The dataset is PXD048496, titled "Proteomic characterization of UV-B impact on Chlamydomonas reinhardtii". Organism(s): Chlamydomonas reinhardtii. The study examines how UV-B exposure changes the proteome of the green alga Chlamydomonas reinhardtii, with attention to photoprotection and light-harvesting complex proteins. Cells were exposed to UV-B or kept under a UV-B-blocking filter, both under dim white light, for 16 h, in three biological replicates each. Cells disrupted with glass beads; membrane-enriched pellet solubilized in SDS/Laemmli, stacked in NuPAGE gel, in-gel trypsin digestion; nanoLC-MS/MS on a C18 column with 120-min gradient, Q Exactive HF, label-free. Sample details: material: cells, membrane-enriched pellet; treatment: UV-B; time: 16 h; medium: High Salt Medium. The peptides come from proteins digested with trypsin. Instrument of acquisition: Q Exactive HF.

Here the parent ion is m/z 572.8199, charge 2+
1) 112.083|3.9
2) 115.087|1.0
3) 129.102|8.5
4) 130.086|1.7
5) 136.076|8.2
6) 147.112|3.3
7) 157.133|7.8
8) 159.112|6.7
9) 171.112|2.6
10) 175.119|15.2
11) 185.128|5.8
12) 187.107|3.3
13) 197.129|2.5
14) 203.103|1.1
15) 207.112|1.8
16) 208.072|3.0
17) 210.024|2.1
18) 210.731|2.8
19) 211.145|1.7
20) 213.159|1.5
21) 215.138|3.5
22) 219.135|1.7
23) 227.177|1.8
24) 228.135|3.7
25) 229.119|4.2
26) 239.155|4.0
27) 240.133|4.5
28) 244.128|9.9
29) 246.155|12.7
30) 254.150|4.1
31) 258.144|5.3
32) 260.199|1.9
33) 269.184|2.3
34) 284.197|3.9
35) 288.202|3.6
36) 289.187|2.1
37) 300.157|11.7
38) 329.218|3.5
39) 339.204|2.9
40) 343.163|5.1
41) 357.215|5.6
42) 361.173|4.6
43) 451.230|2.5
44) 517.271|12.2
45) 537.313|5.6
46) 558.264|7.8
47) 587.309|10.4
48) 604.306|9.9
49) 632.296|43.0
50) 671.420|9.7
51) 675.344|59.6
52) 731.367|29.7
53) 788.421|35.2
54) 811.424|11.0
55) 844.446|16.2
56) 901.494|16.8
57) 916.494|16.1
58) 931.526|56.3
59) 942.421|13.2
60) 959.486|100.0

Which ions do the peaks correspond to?
y1 +R	175.119
y2 +A	246.155
y6	604.306
y7 +A	675.344
y8 +L	788.421
y9 +L	901.494
b2 +SV	187.107
b3 +G	244.128
b4 +L	357.215
b4-H2O	339.204
a2	159.112
a4	329.218
internal GLL	284.197

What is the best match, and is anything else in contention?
{"SVGLLAATADAR": "very strong"}

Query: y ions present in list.
y1, y2, y6, y7, y8 and y9.

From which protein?
U3 small nucleolar RNA-associated protein 13 C-terminal domain-containing protein (CHLRE_07g344050v5, A0A2K3DKU8), residues 365 to 376.

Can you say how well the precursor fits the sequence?
The error is +0.4 ppm, given a calculated m/z of 572.8197.

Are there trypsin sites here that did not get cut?
The peptide contains none.